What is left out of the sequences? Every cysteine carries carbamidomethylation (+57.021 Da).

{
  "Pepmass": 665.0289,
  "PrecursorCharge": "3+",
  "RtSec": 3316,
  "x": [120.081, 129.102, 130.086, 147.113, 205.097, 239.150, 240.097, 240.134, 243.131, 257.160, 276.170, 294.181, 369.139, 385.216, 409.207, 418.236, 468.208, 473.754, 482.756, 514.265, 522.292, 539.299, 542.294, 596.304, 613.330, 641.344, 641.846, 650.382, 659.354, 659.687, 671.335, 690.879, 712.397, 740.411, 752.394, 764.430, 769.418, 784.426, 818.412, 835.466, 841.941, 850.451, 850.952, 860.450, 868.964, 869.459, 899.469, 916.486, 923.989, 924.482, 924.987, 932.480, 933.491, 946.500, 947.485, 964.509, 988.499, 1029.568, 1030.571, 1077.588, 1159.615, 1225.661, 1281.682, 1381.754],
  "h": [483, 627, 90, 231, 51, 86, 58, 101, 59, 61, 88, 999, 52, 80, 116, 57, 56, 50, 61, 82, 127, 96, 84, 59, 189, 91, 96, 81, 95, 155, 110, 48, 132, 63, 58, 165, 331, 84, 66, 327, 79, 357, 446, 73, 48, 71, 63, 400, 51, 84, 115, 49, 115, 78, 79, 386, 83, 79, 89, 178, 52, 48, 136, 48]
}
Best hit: KQQEVVGFLEANKIDFK
Estimated probability: 99%
Mods: none
Molecular formula: C91H145N23O27
Calculated mass: 1992.0680 Da
Error: -1.6 ppm
Intensity explained: 90%
Protein match: SH3 domain-binding glutamic acid-rich protein (SH3BGR, P55822)
Residues: 82-98
Organism: Homo sapiens
Ions assigned: b2-H2O++ (120.081), y1-H2O (129.102), y1-NH3 (130.086), y1 (147.113), int. GF (205.097), b2-H2O (239.150), b2-NH3 (240.134), b2 (257.160), y2-H2O (276.170), y2 (294.181), b3 (385.216), y3 (409.207), y7++ (418.236), y8-H2O++ (473.754), y8++ (482.756), b4 (514.265), y4 (522.292), y9++ (539.299), b5-NH3 (596.304), b5 (613.330), y11++ (641.344), y11++ M+1 (641.846), y5 (650.382), p-NH3+++ (659.354), p-NH3+++ M+1 (659.687), y12++ (690.879), b6 (712.397), y13++ (740.411), b7-NH3 (752.394), y6 (764.430), b7 (769.418), b14-NH3++ (784.426), y7 (835.466), b15-NH3++ (841.941), b15++ (850.451), b15++ M+1 (850.952), y15-NH3++ (860.450), y15++ (868.964), y15++ M+1 (869.459), b8-NH3 (899.469), b8 (916.486), b16++ (923.989), y16-NH3++ (924.482), y16-NH3++ M+1 (924.987), y8-H2O (946.500), y8-NH3 (947.485), y8 (964.509), b9 (1029.568), b9 M+1 (1030.571), y9 (1077.588), y11 (1281.682)

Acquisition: Sample origin: Homo sapiens. Proteins were cut into peptides with trypsin. MS/MS fragmentation: HCD.